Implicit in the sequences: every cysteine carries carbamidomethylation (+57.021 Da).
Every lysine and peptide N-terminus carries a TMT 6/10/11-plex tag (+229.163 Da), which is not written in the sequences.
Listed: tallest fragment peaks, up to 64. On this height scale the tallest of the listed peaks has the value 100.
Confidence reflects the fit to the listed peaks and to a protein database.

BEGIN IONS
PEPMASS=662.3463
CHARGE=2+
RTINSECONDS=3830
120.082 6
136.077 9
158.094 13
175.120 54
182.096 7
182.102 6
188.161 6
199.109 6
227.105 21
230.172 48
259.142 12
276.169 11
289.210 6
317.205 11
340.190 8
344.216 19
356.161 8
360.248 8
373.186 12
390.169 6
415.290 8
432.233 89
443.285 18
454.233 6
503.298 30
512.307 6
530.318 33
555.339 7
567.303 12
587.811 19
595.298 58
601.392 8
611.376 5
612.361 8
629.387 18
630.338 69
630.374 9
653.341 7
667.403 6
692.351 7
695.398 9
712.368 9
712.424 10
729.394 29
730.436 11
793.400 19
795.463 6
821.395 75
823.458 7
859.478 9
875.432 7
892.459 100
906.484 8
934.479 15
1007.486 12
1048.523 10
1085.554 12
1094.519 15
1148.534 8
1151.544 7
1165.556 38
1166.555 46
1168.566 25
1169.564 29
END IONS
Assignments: 175.120 = y1, 276.169 = y2, 503.298 = y4, 729.394 = y6, 892.459 = y7, 1007.486 = y8, 317.205 = b1, 432.233 = b2, 595.298 = b3, 692.351 = b4, 821.395 = b5, 934.479 = b6, 1048.523 = b7, 158.094 = y1-NH3, 259.142 = y2-NH3, 373.186 = y3-NH3, 712.368 = y6-NH3, 875.432 = y7-NH3, 289.210 = a1, 567.303 = a3, 793.400 = a5, 906.484 = a6, 653.341 = precursor-H2O++, 199.109 = int PE-CO, 227.105 = int PE, 340.190 = int PEI, 390.169 = int YPE, 454.233 = int PEIN, 136.077 = imm. Y, 230.172 = tag ion
Best hit: SDYPEINTR [near certain, 99%]
Modifications: only the fixed ones
Intensity explained: 58%
Cleavages seen: 8 of 8
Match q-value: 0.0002
Protein: L-aspartate oxidase (Dhaf_0157, B8FZE2)
Position in protein: 510-518
Observed mass: 1322.678 Da
Order not shown by the fragments: none

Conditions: The sample analysed here came from Desulfitobacterium hafniense DCB-2. Sample conditions: strain: DCB-2; material: cells; extract: OFF-Gel peptide fraction; fraction: 01. Digest: trypsin. Instrument = Orbitrap Fusion Lumos; fragmentation = HCD.